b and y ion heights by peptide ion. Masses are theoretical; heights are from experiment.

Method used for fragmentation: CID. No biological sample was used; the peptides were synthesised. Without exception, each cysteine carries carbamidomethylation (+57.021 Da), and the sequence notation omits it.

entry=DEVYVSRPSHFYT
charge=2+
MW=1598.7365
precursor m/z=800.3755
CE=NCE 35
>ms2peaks
(740.846, 1000) b(12)++
(659.315, 570) b(11)++
(849.410, 380) b(7)
(585.781, 350) b(10)++
(994.474, 310) y(8)
(751.341, 260) y(6)
(1170.554, 210) b(10)
(678.341, 170) y(11)++
(1093.542, 160) y(9)
(628.807, 130) y(10)++
(1256.606, 130) y(10)
(344.145, 90) b(3)
(742.862, 90) y(12)++
(907.442, 70) y(7)
(507.209, 60) b(4)
(1033.495, 60) b(9)
(245.077, 50) b(2)
(283.129, 50) y(2)
(606.277, 40) b(5)
(1317.622, 40) b(11)
(567.256, 30) y(4)
(430.197, 20) y(3)
(473.735, 20) b(8)++
(547.275, 20) y(9)++
(693.309, 20) b(6)
(946.463, 10) b(8)
(1355.674, 10) y(11)
$$$$

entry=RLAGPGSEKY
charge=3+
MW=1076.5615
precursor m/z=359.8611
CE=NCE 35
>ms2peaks
(398.251, 1000) b(4)
(341.230, 403) b(3)
(583.272, 274) y(5)
(526.251, 210) y(4)
(182.081, 194) y(1)
(276.666, 194) b(6)++
(448.751, 161) b(9)++
(263.629, 129) y(4)++
(320.182, 129) b(7)++
(439.219, 129) y(3)
(135.600, 97) b(2)++
(248.156, 97) b(5)++
(369.177, 65) y(7)++
(552.325, 65) b(6)
(270.192, 32) b(2)
(199.629, 16) b(4)++
(310.176, 16) y(2)
$$$$

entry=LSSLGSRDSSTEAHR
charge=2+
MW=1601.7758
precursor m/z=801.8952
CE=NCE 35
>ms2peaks
(787.369, 1000) y(7)
(816.421, 770) b(8)
(1220.575, 660) b(12)
(1428.671, 610) b(14)
(383.215, 430) y(3)
(701.394, 300) b(7)
(1291.612, 300) b(13)
(902.396, 290) y(8)
(700.337, 190) y(6)
(714.839, 160) b(14)++
(745.353, 150) y(14)++
(903.453, 150) b(9)
(658.321, 100) y(12)++
(1202.551, 100) y(11)
(613.305, 90) y(5)
(601.779, 70) y(11)++
(312.178, 60) y(2)
(1091.533, 60) b(11)
(512.258, 50) y(4)
(990.485, 50) b(10)
(288.155, 30) b(3)
(495.746, 30) b(10)++
(610.791, 30) b(12)++
(646.310, 30) b(13)++
(401.239, 20) b(4)
(529.752, 20) y(9)++
(545.293, 20) b(6)
(546.270, 20) b(11)++
(573.268, 20) y(10)++
(1058.497, 10) y(9)
$$$$

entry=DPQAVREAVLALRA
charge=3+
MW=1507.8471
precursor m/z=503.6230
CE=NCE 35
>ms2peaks
(483.754, 1000) b(9)++
(543.361, 562) y(5)
(430.277, 531) y(4)
(540.296, 531) b(10)++
(575.814, 312) b(11)++
(359.240, 281) y(3)
(434.220, 250) b(8)++
(642.430, 156) y(6)
(710.407, 125) b(13)++
(632.356, 94) b(12)++
(272.184, 62) y(5)++
(412.183, 62) b(4)
(549.343, 62) y(10)++
(867.432, 62) b(8)
(966.500, 62) b(9)
(246.156, 31) y(2)
(321.719, 31) y(6)++
$$$$